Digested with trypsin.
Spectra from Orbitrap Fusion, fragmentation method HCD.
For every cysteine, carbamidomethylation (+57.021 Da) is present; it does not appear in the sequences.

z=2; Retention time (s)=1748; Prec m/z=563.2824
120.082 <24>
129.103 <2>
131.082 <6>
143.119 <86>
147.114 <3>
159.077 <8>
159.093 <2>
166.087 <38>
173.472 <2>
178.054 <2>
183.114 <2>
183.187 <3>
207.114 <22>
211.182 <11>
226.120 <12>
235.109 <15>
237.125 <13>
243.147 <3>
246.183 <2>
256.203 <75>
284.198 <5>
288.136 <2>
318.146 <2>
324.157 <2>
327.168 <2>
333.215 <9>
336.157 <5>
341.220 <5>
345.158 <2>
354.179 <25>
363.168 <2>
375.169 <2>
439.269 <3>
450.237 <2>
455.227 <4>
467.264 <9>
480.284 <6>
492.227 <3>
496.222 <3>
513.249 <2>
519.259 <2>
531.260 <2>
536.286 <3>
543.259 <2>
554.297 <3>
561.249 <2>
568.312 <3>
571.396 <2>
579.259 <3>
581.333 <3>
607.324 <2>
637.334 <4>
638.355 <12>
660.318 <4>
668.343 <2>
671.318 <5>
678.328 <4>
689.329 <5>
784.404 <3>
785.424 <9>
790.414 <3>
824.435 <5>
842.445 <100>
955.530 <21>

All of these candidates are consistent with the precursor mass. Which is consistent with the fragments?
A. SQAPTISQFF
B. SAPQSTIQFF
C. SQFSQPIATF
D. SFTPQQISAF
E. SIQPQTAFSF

Final answer: D, SFTPQQISAF. Ion matches (b and y): 1 for A, 3 for B, 2 for C, 7 for D and 2 for E.

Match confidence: 0.99
Peaks accounted for: 166.087 y1 | 237.125 y2 | 324.157 y3 | 790.414 y7 | 235.109 b2 | 336.157 b3 | 689.329 b6 | 318.146 b3-H2O | 543.259 b5-H2O | 671.318 b6-H2O | 784.404 b7-H2O | 207.114 a2 | 327.168 int(TPQ) | 354.179 int(PQQ) | 455.227 int(TPQQ) | 467.264 int(PQQI) | 554.297 int(PQQIS) | 120.082 F immonium